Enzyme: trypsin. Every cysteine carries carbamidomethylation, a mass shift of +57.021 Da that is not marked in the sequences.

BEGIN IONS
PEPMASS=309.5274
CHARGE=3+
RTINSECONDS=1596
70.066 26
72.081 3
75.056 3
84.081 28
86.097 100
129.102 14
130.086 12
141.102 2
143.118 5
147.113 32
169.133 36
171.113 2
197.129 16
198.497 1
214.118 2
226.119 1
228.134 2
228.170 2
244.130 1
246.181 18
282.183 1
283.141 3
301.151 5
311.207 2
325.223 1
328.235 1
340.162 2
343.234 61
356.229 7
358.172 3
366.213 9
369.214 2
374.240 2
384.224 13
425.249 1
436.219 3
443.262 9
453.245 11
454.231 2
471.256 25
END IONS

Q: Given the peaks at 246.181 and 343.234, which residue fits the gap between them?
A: A difference of 97.053 is observed; it matches proline (P), residue mass 97.053.

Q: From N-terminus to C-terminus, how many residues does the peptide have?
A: 9 residues in total.

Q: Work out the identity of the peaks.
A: 147.113 y1 +K, 246.181 y2 +V, 343.234 y3 +P, 244.130 b2 +DK, 301.151 b3 +G, 471.256 b5 +LG, 129.102 y1-H2O, 130.086 y1-NH3, 228.170 y2-H2O, 325.223 y3-H2O, 226.119 b2-H2O, 283.141 b3-H2O, 453.245 b5-H2O, 454.231 b5-NH3, 443.262 a5, 143.118 internal-GL-CO, 169.133 internal-PV-CO, 171.113 internal-GL, 197.129 internal-PV, 228.134 internal-GLG, 356.229 internal-KGLG, 70.066 Imm-P, 72.081 Imm-V, 84.081 Imm-K-NH3, 86.097 Imm-L/I

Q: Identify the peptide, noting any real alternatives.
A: DKGLGLPVK
Probability: 98%

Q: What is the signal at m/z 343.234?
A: The signal at m/z 343.234 is annotated y3: the last 3 residues (PVK), charge 1+.